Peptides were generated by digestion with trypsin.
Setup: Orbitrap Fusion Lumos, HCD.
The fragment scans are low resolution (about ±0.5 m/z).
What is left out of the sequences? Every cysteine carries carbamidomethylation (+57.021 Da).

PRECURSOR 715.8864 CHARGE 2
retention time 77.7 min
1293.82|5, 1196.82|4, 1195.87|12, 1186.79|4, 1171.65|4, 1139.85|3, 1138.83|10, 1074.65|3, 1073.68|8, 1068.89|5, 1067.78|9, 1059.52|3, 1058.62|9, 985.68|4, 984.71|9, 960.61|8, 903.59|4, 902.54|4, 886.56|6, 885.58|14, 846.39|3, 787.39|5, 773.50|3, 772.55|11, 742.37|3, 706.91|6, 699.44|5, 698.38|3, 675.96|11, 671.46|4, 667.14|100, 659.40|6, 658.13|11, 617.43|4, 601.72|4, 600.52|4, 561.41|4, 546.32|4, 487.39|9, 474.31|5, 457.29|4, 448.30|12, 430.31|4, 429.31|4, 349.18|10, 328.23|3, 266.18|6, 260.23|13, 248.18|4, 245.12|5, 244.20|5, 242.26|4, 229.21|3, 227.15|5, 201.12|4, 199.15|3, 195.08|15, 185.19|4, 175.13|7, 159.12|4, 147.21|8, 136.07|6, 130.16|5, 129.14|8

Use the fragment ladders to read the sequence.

The precursor ion at m/z 715.8864 carries charge 2+, so its neutral mass is 1429.758 Da.

The y series goes from the C-terminus, and its starting value is water plus a proton (19.018):
y1 147.21: +128.19 = K/Q
y2 260.23: +113.02 = L/I
y4 430.31: +170.08 = a mass that would fit A + V, or G + L/I
y5 487.39: +57.08 = G
y6 600.52: +113.13 = L/I
y7 671.46: +70.94 = A
y8 772.55: +101.09 = T
y9 885.58: +113.03 = L/I
y10 984.71: +99.13 = V
y ion 1293.82: +309.11 = an unassigned stretch
The gap from the last y ion to the whole peptide (MH+) is 136.95, which corresponds to H

b series, N-terminal end first, starting from the mass of a proton (1.007):
b2 195.08: +194.07 = a mass that would fit G + H, or P + P
b3 266.18: +71.10 = A
b ion 546.32: +280.14 = an unassigned stretch
b ion 659.40: +113.08 = L/I
b ion 1058.62: +399.22 = an unassigned stretch
b ion 1171.65: +113.03 = L/I
Taking water and the last b ion from MH+ leaves 241.10 = a mass that would fit K/Q + L/I

The complement of y 1293.82 lies 57.13 from b 195.08: G
The complement of y 984.71 lies 180.88 from b 266.18: an unassigned stretch
The complement of y 430.31 lies 57.16 from b 1058.62: G

Reading, N- to C-terminus: HGA[180.88 Da]VLTALGGLL(K/Q) (unresolved stretches are given as masses). Leu and Ile weigh the same, so both are written L.

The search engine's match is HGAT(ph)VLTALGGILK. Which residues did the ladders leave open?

T(ph) weighs 181.014, for the gap of 180.88.
Peptide mass: 1429.769 Da (calculated).

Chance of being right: 0.90
Matched peaks: y1-H2O (129.14), y1 (147.21), b2 (195.08), y2-H2O (242.26), b3-H2O (248.18), y2 (260.23), b3 (266.18), b4-H3PO4 (349.18), b4-H2O (429.31), y4 (430.31), b5-H3PO4 (448.30), y5 (487.39), b5 (546.32), b6-H3PO4 (561.41), y6 (600.52), b6 (659.40), prec-H3PO4^2 (667.14), y7 (671.46), prec-H2O^2 (706.91), b7-H2O (742.37), y8 (772.55), y8 M+1 (773.50), b9-H3PO4 (846.39), y9 (885.58), y9 M+1 (886.56), b10-H3PO4 (903.59), b11-H3PO4 (960.61), y10 (984.71), y10 M+1 (985.68), b11 (1058.62), b11 M+1 (1059.52), y11-H3PO4 (1067.78), y11-H3PO4 M+1 (1068.89), b12-H3PO4 (1073.68), b12-H3PO4 M+1 (1074.65), y12-H3PO4 (1138.83), y12-H3PO4 M+1 (1139.85), b12 (1171.65), b13-H3PO4 (1186.79), y13-H3PO4 (1195.87), y13-H3PO4 M+1 (1196.82), y13 (1293.82)